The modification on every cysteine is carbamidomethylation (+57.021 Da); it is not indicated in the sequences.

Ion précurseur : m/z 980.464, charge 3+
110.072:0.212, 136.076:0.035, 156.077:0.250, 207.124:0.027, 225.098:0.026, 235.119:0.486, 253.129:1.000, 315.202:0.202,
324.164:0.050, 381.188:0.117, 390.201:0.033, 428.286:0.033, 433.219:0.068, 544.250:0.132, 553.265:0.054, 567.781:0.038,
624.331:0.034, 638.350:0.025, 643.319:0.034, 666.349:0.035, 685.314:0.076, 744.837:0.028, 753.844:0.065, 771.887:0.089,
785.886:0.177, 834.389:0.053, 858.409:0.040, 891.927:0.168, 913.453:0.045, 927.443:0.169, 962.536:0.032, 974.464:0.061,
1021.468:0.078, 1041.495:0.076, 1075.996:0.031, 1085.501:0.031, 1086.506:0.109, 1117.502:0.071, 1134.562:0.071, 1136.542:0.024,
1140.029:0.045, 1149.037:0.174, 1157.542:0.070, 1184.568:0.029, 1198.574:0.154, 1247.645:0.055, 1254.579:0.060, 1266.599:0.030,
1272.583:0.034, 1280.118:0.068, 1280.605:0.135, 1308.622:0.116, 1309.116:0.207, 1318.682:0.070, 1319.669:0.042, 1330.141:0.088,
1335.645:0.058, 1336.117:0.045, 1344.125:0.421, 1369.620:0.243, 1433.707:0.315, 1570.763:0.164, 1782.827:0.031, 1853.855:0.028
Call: FERPQYAEILADHPDAPMSQVYGAPH (prob. 99%)
Mods: none
Elemental formula: C132H191N35O40S
Share of listed intensity explained: 82%
Bond coverage: 17 of 25
Source protein: Mortality factor 4-like protein 1 (MORF4L1, Q9UBU8)
Protein positions: 276-301
Species: Homo sapiens
Measured neutral mass: 2938.370 Da
Annotated peaks:
253.129	y2
235.119	y2-H2O
1344.125	b24²⁺
1433.707	b12
156.077	y1
1369.620	y13
110.072	imm. H
1309.116	b23²⁺ iso1
785.886	b13²⁺
1149.037	b20²⁺
927.443	b16²⁺
891.927	b15²⁺
1570.763	b13
1198.574	b21²⁺
544.250	y5
381.188	y4
1308.622	b23²⁺
1086.506	y10
1021.468	b8
1041.495	b18²⁺
685.314	y13²⁺
1134.562	b9
1318.682	b11
1157.542	y11
433.219	b3
1280.118	b22²⁺
753.844	y14²⁺
974.464	parent-H2O³⁺
1247.645	b10
324.164	y3
1140.029	b20-H2O²⁺
858.409	y8
567.781	b9²⁺
136.076	imm. Y
1272.583	y12
624.331	b10²⁺
643.319	y6
1782.827	b15
1075.996	b19-H2O²⁺
744.837	y14-H2O²⁺

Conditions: The biological source of the sample is Homo sapiens. Dissociation method: HCD.